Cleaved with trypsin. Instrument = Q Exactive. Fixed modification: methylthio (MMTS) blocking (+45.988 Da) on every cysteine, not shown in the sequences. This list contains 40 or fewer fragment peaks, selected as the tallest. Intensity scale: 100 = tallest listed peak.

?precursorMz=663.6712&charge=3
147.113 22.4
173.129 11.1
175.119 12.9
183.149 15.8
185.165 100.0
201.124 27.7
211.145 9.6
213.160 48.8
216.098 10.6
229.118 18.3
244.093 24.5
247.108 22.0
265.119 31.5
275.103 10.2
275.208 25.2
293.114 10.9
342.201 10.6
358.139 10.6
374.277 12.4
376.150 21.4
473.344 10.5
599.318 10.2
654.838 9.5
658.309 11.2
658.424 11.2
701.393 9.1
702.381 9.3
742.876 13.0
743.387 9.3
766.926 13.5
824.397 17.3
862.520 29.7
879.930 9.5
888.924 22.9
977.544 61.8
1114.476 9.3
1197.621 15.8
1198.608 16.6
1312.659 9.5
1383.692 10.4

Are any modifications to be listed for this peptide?
Yep: deamidation on N10.

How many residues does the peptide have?
The peptide has 18 residues.

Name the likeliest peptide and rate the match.
IVEYTADGYN[Deamidated]GFNAVVKK
Assignment confidence: high
Runners-up: none

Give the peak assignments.
y(1) at 147.113 | a(2) at 185.165 | internal VE-CO at 201.124 | b(2) at 213.160 | internal VE at 229.118 | internal ADG at 244.093 | internal YT-H2O at 247.108 | internal YT at 265.119 | internal EY-H2O at 275.103 | y(2) at 275.208 | internal EY at 293.114 | b(3) at 342.201 | y(3) at 374.277 | y(4) at 473.344 | y(11)^2 at 599.318 | y(6) at 658.424 | y(14)^2 at 742.876 | y(15)^2 at 824.397 | y(8) at 862.520 | y(16)-H2O^2 at 879.930 | y(16)^2 at 888.924 | y(9) at 977.544 | y(11) at 1197.621 | y(12) at 1312.659 | y(13) at 1383.692

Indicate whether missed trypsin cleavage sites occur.
Cleavage did not occur after K17; the total is 1.

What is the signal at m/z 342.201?
The peak at m/z 342.201 comes from b(3), that is, the first 3 residues (IVE), charge 1+.

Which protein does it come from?
Cuticle protein 7-like (LOC103507855, A0A1S3CYX2), residues 89 to 106.

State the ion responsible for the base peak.
The ion a(2) accounts for m/z 185.165: the first 2 residues (IV), charge 1+, minus CO.